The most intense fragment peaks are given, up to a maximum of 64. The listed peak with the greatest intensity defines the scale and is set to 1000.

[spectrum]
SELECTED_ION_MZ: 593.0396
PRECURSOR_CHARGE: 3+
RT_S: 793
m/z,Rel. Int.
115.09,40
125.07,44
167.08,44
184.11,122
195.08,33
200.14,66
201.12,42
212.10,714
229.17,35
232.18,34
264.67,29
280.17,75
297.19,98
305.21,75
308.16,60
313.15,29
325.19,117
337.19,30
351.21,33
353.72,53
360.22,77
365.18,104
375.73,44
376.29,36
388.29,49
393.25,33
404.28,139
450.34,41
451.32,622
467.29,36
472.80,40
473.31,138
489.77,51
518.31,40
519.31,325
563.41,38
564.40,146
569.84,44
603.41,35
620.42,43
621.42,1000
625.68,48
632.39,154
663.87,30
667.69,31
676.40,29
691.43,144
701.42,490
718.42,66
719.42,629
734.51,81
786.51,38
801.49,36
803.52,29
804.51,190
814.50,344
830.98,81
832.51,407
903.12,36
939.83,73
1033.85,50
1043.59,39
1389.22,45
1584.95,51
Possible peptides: {"(tmtpro)-VDLSLPNIGIK(tmtpro)": "high"}
Formula: C69[13C]14H143N15[15N]4O22
Calculated monoisotopic mass: 1776.1006 Da
Taxon: Homo sapiens
Marked peaks:
  621.42 y3
  212.10 internal-PN
  719.42 b4
  451.32 y1
  701.42 b4-H2O
  832.51 b5
  814.50 b5-H2O
  519.31 b2
  804.51 a5
  632.39 b3
  564.40 y2
  691.43 a4
  404.28 b1
  473.31 y6++
  184.11 internal-PN-CO
  325.19 internal-LPN
  734.51 y4
  305.21 tag ion
  201.12 internal-LS
  1043.59 b7
  376.29 a1
  603.41 y3-H2O

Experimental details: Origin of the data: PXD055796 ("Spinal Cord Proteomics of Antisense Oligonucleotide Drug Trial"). Sample origin: Homo sapiens. Post-mortem spinal cord tissue from C9orf72 ALS patients treated with the antisense oligonucleotide BIIB078, untreated C9orf72 ALS cases and controls was profiled by global proteomics to assess target engagement and proteome changes. Samples were TMT-multiplexed in two batches, each fractionated offline by high-pH reversed-phase chromatography. Experimental condition: run type: fraction series; material: spinal cord tissue; extract: high-pH reversed-phase peptide fraction; fraction: 28. The protein sample was treated with trypsin for digestion. Spectra from Orbitrap Astral, fragmentation method HCD.